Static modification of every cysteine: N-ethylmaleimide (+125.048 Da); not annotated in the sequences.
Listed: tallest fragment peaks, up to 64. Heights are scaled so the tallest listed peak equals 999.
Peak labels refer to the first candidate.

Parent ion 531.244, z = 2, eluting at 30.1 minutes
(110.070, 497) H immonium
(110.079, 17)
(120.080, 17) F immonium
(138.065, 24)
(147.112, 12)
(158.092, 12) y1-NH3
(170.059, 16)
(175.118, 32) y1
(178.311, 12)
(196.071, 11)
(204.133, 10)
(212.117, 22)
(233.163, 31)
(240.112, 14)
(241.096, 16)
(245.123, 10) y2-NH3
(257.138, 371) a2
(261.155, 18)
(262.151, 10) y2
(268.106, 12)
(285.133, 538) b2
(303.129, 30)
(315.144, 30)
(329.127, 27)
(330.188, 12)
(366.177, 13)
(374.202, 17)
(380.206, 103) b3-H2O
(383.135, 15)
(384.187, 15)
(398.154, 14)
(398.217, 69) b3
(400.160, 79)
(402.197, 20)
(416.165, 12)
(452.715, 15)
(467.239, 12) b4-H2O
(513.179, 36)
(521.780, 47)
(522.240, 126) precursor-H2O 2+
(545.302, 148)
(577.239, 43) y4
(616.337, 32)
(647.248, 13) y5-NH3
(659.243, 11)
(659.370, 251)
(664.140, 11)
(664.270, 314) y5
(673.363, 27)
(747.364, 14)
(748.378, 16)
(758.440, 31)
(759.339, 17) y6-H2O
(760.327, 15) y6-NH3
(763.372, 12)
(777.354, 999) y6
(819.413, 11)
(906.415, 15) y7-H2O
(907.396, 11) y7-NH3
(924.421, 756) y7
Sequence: HFISSCSR
Reliability: near certain
Elemental formula: C45H68N14O14S; Monoisotopic mass: 1060.4760 Da; Bonds covered: 6 of 7; Precursor neutral mass: 1060.473 Da; Residues the ladder does not order: S5-C6

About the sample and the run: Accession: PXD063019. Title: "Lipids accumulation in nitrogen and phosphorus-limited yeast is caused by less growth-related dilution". Species listed for the study: Yarrowia lipolytica and Rhodotorula toruloides. Recorded for this sample: strain: IFO0880; material: cells; method: label-free data-dependent acquisition, Orbitrap Fusion Lumos. Peptides were produced with trypsin as the protease. Precursors were fragmented using HCD.